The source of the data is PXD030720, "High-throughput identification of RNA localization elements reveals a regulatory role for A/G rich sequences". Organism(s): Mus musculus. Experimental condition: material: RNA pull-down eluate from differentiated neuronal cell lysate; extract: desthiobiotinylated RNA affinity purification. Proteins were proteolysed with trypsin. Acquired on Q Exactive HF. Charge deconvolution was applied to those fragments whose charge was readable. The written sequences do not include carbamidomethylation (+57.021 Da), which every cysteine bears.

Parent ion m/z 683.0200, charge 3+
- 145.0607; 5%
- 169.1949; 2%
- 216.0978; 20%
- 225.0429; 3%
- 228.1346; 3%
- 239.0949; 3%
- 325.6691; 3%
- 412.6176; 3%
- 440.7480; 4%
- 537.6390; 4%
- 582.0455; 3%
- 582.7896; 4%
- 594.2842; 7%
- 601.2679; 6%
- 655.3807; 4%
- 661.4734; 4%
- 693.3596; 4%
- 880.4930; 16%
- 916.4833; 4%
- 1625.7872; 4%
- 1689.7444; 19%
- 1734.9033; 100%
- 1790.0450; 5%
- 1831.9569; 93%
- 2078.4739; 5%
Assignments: 1734.90 [y18] | 1831.96 [y19] | 216.10 [b3] | 880.49 [y8] | 594.28 [b7] | 145.06 [b2] | 916.48 [y19++] | 440.75 [y8++] | 655.38 [y6]
Putative peptide: SGAPPPSGSAVSTAPQPKPADK
Reliability: 90%
Molecular formula: C88H143N25O31
Monoisotopic mass: 2046.0382 Da
Precursor error: -0.0 ppm
Bonds covered: 6 of 21
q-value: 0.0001
From protein: SRSF protein kinase 1 (Srpk1, O70551)
Organism: Mus musculus
Observed mass: 2046.038 Da